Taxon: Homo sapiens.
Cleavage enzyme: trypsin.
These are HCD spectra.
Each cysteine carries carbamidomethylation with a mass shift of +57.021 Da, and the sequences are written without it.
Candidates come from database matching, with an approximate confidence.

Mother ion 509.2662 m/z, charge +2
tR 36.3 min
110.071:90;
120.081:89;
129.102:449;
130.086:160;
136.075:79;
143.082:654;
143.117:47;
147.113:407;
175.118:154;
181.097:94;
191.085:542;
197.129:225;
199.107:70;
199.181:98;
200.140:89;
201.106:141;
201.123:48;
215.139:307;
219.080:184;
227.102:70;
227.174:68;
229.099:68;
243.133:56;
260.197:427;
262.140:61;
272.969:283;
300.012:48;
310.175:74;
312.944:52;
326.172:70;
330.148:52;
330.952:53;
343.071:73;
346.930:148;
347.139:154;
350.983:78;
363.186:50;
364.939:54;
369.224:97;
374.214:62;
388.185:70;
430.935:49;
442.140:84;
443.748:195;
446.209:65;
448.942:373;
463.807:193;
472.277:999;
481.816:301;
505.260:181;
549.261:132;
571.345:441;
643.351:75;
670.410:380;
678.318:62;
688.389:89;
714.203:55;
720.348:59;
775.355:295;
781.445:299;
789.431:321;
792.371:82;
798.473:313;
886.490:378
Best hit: SMQVVPLDK picked at isotope +1, 90%
Calculated monoisotopic mass: 1015.5372 Da
Protein's organism: Homo sapiens
Precursor neutral mass: 1016.518 Da (M+1 peak)
Order taken from the database: S1-M2, P6-L7
Peak identities: 129.102 = y1-H2O, 130.086 = y1-NH3, 147.113 = y1, 191.085 = a2, 219.080 = b2, 262.140 = y2, 326.172 = int(PLD), 347.139 = b3, 446.209 = b4, 472.277 = y4, 571.345 = y5, 670.410 = y6, 781.445 = y7-NH3, 798.473 = y7